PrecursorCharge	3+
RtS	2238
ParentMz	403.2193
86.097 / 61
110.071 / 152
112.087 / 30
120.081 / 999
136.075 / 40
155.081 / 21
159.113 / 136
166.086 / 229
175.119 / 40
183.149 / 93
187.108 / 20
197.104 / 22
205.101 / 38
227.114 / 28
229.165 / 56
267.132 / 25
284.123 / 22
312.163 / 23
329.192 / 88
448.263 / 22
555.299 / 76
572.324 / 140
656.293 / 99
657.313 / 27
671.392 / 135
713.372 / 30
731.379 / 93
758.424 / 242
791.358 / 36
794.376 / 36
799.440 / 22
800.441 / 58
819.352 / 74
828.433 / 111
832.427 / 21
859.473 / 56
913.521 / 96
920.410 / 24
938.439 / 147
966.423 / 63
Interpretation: RYKPGEPITF
How sure: very high, 99%
Calculated monoisotopic mass: 1206.6397 Da
Precursor error: -3.0 ppm
Intensity explained: 47%
Bonds covered: 5 of 9
From protein: DENN domain-containing protein 1B (DENND1B, Q6P3S1)
Residues: 346-355
Organism: Homo sapiens
Observed mass: 1206.636 Da
Assigned peaks:
Imm-F: 120.081
y1: 166.086
b7: 828.433
b6: 731.379
Imm-L/I: 86.097
a7: 800.441
Imm-Y: 136.075
b6-H2O: 713.372
Imm-R-NH3: 112.087
y2: 267.132
b3: 448.263
int PGE: 284.123
int PG: 155.081

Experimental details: The sample material stems from Homo sapiens. Immunopeptidomics study profiling the HLA class I ligandome (peptides presented by HLA class I) of the colorectal cancer cell line HCT15 carrying beta-2-microglobulin (HCT15/b2m). HLA class I complexes were immunoprecipitated with the W6/32 antibody and the eluted peptides analysed by LC-MS/MS; a single run is deposited. The peptides were analyzed without enzymatic digestion. For these measurements the instrument was Q Exactive.